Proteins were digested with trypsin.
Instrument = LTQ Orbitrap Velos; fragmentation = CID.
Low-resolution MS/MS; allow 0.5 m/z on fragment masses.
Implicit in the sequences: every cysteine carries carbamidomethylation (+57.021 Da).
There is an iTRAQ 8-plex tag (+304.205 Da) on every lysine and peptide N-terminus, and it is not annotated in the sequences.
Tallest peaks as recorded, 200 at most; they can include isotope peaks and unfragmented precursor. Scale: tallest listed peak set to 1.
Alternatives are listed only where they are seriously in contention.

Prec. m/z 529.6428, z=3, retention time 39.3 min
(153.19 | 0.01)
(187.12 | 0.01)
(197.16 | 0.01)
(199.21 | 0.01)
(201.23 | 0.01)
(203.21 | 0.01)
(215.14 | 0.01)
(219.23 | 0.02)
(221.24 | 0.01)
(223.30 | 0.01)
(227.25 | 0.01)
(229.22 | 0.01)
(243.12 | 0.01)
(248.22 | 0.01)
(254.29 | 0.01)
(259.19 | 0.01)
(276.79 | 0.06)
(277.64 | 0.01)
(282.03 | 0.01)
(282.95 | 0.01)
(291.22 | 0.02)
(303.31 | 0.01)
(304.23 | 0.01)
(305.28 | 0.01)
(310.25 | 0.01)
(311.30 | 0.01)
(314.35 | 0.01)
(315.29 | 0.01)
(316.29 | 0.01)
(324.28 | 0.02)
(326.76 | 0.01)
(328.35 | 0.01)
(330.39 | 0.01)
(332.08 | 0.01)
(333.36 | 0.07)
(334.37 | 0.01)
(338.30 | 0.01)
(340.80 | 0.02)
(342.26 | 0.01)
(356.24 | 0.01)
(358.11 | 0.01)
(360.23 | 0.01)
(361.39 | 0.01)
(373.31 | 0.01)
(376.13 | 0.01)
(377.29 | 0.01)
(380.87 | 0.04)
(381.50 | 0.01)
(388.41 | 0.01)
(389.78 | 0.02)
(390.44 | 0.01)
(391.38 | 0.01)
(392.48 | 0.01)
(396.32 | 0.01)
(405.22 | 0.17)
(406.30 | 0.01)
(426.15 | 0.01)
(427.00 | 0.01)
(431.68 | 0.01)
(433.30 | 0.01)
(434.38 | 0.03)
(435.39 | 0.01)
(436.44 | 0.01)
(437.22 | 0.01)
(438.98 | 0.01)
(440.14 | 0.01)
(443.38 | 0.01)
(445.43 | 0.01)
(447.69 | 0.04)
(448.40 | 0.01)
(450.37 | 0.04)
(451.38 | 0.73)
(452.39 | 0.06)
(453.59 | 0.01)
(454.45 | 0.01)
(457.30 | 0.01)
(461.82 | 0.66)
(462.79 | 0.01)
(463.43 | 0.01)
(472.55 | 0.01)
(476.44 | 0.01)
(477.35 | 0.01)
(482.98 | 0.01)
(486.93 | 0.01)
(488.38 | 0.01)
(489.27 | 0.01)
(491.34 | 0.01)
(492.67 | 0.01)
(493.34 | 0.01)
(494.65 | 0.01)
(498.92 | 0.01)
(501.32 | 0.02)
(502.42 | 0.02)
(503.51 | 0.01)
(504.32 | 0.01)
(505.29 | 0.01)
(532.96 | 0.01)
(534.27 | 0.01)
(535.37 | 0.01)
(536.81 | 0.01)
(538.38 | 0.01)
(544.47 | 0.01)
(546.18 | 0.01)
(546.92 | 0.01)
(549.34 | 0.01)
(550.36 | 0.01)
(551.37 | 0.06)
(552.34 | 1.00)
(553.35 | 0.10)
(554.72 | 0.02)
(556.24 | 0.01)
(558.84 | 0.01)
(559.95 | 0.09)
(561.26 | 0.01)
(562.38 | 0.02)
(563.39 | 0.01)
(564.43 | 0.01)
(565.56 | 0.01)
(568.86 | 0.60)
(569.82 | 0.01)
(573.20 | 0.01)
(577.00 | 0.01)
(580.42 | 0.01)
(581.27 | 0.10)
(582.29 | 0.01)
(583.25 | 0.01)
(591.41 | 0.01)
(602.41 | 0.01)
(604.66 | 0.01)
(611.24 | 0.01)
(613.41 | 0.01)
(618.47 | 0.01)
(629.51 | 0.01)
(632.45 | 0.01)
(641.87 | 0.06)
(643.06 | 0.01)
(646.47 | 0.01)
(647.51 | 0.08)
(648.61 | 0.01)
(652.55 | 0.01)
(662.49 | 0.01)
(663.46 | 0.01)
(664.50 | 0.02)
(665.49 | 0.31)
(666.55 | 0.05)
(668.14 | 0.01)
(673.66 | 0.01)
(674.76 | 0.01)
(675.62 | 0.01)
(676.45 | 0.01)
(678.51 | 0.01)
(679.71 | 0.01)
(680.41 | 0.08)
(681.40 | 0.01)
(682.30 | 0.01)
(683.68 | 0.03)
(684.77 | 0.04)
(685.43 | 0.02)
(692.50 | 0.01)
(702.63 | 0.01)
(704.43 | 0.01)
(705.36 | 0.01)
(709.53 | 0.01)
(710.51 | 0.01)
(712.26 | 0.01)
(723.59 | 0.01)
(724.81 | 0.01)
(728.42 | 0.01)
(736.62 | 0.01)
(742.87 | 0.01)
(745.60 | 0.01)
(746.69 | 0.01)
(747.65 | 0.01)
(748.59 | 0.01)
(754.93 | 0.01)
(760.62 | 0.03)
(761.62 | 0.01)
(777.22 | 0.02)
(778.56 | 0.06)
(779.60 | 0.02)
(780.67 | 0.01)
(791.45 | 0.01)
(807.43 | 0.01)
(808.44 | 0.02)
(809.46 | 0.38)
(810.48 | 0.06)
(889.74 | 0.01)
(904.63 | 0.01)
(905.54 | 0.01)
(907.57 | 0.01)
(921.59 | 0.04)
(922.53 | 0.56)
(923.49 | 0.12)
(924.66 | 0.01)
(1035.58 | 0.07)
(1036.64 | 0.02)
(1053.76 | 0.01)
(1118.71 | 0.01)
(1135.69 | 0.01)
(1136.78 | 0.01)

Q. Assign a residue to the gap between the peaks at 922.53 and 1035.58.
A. gap=113.05; residue=leucine or isoleucine (L/I); residue mass=113.08

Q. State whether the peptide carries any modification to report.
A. Yes, record oxidation on M2.

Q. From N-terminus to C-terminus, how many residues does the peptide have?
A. Length: 8 residues.

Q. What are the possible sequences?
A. EM[Oxidation]VEIITK
Posterior probability: 0.90
Next best: none in contention

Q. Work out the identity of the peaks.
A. 276.79 = y2 2+, 333.36 = y3 2+, 380.87 = y4-H2O 2+, 389.78 = y4 2+, 405.22 = b4 2+, 451.38 = y1, 452.39 = y1 13C, 461.82 = b5 2+, 552.34 = y2, 559.95 = b7-H2O 2+, 568.86 = b7 2+, 581.27 = b2, 582.29 = b2 13C, 647.51 = y3-H2O, 648.61 = y3-H2O 13C, 665.49 = y3, 666.55 = y3 13C, 680.41 = b3, 681.40 = b3 13C, 760.62 = y4-H2O, 761.62 = y4-H2O 13C, 778.56 = y4, 779.60 = y4 13C, 809.46 = b4, 810.48 = b4 13C, 922.53 = b5, 923.49 = b5 13C, 1035.58 = b6, 1036.64 = b6 13C

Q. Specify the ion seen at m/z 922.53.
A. That peak, m/z 922.53, is b5: the first 5 residues (EMVEI), charge 1+.